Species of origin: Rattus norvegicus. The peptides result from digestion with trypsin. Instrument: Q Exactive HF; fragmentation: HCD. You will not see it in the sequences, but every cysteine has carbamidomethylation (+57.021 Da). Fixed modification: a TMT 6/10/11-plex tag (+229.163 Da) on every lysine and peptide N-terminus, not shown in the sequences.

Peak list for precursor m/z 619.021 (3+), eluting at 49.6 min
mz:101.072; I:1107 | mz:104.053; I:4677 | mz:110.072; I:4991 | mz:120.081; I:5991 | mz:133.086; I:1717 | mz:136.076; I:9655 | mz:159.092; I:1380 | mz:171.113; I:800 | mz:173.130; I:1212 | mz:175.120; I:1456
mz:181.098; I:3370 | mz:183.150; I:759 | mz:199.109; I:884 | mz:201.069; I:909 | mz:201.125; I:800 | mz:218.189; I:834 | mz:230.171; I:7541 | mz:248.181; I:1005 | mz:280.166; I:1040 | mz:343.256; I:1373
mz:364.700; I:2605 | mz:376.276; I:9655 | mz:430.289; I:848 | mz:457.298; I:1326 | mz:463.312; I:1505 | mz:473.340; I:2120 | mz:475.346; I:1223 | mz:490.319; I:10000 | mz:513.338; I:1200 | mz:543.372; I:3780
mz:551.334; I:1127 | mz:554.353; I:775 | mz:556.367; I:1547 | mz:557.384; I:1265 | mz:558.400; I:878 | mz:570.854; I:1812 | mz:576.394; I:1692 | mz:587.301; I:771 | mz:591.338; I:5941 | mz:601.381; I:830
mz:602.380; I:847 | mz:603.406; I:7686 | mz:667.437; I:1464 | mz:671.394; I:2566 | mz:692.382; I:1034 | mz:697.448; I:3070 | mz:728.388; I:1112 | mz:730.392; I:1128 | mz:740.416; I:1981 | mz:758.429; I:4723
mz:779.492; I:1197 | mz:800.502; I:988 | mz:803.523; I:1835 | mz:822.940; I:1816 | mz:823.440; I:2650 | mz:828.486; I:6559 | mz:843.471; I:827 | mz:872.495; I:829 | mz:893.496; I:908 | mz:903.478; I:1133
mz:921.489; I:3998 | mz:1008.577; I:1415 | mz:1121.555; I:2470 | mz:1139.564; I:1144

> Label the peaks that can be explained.
y_1 376.276 | y_2 490.319 | y_3 603.406 | y_5 803.523 | b_2 457.298 | b_3 556.367 | b_4 671.394 | b_5 758.429 | b_6 921.489 | b_8 1139.564 | b_5-18 740.416 | b_6-18 903.478 | b_8-18 1121.555 | a_6 893.496 | internal SI-28 173.130 | internal SI 201.125 | Imm-M 104.053 | Imm-Y 136.076 | cleaved tag 230.171

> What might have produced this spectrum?
NLVDSYMSIINK
Confidence: very strong

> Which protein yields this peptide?
Dynamin-3 (Dnm3, Q08877), residues 664 to 675.

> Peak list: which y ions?
y1, y2, y3 and y5.

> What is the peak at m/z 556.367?
Peak at m/z 556.367, assigned b_3: the first 3 residues (NLV), charge 1+.